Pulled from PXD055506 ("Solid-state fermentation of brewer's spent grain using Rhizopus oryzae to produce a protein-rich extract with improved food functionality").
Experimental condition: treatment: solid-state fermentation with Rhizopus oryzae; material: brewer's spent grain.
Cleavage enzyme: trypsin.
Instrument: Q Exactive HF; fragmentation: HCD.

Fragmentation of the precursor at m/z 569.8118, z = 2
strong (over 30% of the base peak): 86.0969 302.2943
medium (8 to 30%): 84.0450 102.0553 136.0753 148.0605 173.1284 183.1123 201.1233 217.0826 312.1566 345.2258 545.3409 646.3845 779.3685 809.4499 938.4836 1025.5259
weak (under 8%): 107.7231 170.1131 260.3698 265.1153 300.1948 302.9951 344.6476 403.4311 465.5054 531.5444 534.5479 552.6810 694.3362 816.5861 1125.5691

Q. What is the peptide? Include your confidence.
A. LSEYTSIIGR 0.99

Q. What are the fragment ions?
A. 84.0450 imm(E-H2O); 86.0969 imm(L/I); 102.0553 imm(E); 136.0753 imm(Y); 173.1284 a(2); 183.1123 b(2)-H2O; 201.1233 b(2); 217.0826 int. SE; 312.1566 b(3)-H2O; 345.2258 y(3); 545.3409 y(5); 646.3845 y(6); 809.4499 y(7); 938.4836 y(8); 1025.5259 y(9)